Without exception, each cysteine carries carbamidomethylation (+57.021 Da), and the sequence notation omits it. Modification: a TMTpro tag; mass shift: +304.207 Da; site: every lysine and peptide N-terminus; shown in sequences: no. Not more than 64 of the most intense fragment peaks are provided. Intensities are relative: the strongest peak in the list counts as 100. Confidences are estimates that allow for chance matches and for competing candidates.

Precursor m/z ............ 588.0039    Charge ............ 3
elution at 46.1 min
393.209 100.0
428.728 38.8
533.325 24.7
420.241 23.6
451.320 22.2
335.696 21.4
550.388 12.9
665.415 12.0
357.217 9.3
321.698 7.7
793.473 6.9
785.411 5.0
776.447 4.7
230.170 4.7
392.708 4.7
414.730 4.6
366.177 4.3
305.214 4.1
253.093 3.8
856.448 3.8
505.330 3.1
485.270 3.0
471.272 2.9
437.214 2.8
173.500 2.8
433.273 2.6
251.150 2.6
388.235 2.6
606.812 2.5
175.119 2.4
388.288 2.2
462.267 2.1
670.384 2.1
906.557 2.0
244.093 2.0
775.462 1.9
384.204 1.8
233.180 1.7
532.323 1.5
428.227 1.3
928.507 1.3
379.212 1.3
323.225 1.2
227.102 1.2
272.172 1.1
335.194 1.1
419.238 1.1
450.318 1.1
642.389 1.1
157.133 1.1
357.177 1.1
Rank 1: DLHDAIQDVK, near certain, 99%
Precursor error: -1.1 ppm; Cleavages seen: 9 of 9; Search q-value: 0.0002; Source protein: Spectrin repeat containing nuclear envelope protein 1 (Syne1, A0ABK0LEP2); Protein positions: 1896-1905; Precursor neutral mass: 1760.990 Da; Residues whose order the peaks leave open: none
Interpreted peaks: 393.209 is b4++ | 428.728 is b5++ | 533.325 is b2+ | 420.241 is b1+ | 451.320 is y1+ | 335.696 is b3++ | 550.388 is y2+ | 665.415 is y3+ | 793.473 is y4+ | 785.411 is b4+ | 776.447 is y4-NH3+ | 366.177 is int LHD | 305.214 is tag ion | 253.093 is int HD | 856.448 is b5+ | 505.330 is a2+ | 485.270 is b6++ | 437.214 is int LHDA | 251.150 is int LH | 388.235 is y4-H2O++ | 606.812 is b8++ | 670.384 is b3+ | 906.557 is y5+ | 244.093 is int QD | 775.462 is y4-H2O+ | 384.204 is b4-H2O++ | 642.389 is a3+ | 357.177 is int IQD

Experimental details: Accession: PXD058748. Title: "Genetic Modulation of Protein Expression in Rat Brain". Sample organism: Rattus norvegicus. The digestion used trypsin. Spectra were acquired by HCD fragmentation; the instrument was Orbitrap Fusion.